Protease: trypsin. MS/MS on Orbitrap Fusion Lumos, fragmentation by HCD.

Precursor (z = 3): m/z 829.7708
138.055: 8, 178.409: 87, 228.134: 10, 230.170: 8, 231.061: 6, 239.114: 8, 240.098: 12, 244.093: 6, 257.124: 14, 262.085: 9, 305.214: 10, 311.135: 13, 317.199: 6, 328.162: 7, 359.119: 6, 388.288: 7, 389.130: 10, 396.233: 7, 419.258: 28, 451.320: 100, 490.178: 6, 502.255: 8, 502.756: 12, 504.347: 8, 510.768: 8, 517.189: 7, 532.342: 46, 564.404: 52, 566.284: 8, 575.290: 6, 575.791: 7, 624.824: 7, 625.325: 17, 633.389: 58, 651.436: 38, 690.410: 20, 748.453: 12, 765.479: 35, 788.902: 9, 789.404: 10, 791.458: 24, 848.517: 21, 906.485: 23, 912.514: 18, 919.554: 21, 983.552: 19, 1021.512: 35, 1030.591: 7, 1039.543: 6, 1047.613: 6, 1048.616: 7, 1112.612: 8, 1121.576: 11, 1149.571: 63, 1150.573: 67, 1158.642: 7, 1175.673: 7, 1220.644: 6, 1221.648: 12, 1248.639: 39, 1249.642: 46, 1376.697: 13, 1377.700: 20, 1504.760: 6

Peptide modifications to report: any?
Yes (a TMTpro tag on the N-terminus, oxidation on M13 and a TMTpro tag on K17).

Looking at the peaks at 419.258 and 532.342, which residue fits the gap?
Measured gap 113.084 versus residue mass 113.084: a match to leucine or isoleucine (L/I).

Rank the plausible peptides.
[+304.2071]-NITGTDDQVQQAM[+15.9949]NSLK[+304.2071]
Posterior probability: 99%
Other possibilities: nothing close

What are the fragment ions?
451.320 = y1, 564.404 = y2, 651.436 = y3, 765.479 = y4, 912.514 = y5, 983.552 = y6, 419.258 = b1, 532.342 = b2, 633.389 = b3, 690.410 = b4, 791.458 = b5, 906.485 = b6, 1021.512 = b7, 1149.571 = b8, 1248.639 = b9, 1376.697 = b10, 1504.760 = b11, 748.453 = y4-NH3, 848.517 = y5-CH4SO, 919.554 = y6-CH4SO, 1047.613 = y7-CH4SO, 1175.673 = y8-CH4SO, 1221.648 = y8-H2O, 504.347 = a2, 1121.576 = a8, 1220.644 = a9, 228.134 = internal-QV, 231.061 = internal-DD, 244.093 = internal-DQ, 257.124 = internal-QQ, 262.085 = internal-M[+15.9949]N, 328.162 = internal-QQA, 359.119 = internal-DDQ, 389.130 = internal-GTDD, 305.214 = whole tag, 1048.616 = y7-CH4SO iso1, 1150.573 = b8 iso1, 1249.642 = b9 iso1, 1377.700 = b10 iso1

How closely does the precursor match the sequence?
m/z calculated: 829.7717. Resulting error: -1.1 ppm.

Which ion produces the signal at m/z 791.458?
The signal at m/z 791.458 corresponds to b5, namely the first 5 residues (NITGT), charge 1+.

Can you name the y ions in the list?
y1, y2, y3, y4, y5 and y6.

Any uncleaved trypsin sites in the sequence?
No missed cleavages.